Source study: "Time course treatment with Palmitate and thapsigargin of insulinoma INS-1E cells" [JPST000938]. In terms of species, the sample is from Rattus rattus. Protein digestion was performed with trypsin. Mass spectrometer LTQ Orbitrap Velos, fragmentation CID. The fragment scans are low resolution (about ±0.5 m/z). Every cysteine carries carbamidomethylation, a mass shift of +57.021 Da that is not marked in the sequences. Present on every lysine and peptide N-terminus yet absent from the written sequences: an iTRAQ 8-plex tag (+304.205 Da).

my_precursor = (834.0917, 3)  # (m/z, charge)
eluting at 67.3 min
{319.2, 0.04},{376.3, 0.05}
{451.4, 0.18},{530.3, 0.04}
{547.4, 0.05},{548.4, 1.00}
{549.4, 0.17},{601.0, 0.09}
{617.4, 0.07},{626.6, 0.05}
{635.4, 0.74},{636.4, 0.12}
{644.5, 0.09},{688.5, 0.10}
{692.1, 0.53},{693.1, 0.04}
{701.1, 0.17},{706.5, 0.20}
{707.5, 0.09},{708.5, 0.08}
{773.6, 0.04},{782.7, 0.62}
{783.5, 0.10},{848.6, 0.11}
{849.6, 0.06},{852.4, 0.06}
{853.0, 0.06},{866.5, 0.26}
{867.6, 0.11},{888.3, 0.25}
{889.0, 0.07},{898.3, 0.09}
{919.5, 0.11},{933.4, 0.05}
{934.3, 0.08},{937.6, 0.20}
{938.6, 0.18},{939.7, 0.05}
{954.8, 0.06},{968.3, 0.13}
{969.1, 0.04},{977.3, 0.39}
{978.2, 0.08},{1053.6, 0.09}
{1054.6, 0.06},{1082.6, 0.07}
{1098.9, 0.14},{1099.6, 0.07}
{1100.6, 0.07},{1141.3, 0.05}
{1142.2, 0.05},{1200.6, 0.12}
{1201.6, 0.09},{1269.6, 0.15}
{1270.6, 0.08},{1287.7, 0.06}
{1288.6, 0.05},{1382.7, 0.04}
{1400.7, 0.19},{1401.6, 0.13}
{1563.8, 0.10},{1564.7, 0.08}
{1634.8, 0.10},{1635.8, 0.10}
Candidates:
* AGFQTEDFSLYACASPK	99%
Modifications: only the fixed ones | Elemental formula: C98[13C]14H170N26[15N]2O34S | Calculated monoisotopic mass: 2499.2565 Da | Intensity explained: 80% | Cleavages seen: 11 of 16 | From protein: non-specific serine/threonine protein kinase (Braf, A0ABK0LDY4) | Residues: 806-822 | Residues whose order the peaks leave open: G2-D7
Peak identities:
| m/z | ion |
|---|---|
| 376.3 | b_1 |
| 451.4 | y_1 |
| 530.3 | y_2-H2O |
| 548.4 | y_2 |
| 549.4 | y_2 isotope |
| 601.0 | b_8^2+ |
| 617.4 | y_3-H2O |
| 635.4 | y_3 |
| 636.4 | y_3 isotope |
| 644.5 | b_9^2+ |
| 688.5 | y_4-H2O |
| 692.1 | b_10-H2O^2+ |
| 701.1 | b_10^2+ |
| 706.5 | y_4 |
| 707.5 | y_4 isotope |
| 782.7 | b_11^2+ |
| 848.6 | y_5-H2O |
| 849.6 | y_5-H2O isotope |
| 866.5 | y_5 |
| 867.6 | y_5 isotope |
| 898.3 | b_13^2+ |
| 919.5 | y_6-H2O |
| 933.4 | b_14^2+ |
| 937.6 | y_6 |
| 977.3 | b_15^2+ |
| 1053.6 | b_7 |
| 1054.6 | b_7 isotope |
| 1082.6 | y_7-H2O |
| 1100.6 | y_7 |
| 1200.6 | b_8 |
| 1201.6 | b_8 isotope |
| 1269.6 | b_9-H2O |
| 1270.6 | b_9-H2O isotope |
| 1287.7 | b_9 |
| 1288.6 | b_9 isotope |
| 1382.7 | b_10-H2O |
| 1400.7 | b_10 |
| 1401.6 | b_10 isotope |
| 1563.8 | b_11 |
| 1564.7 | b_11 isotope |
| 1634.8 | b_12 |
| 1635.8 | b_12 isotope |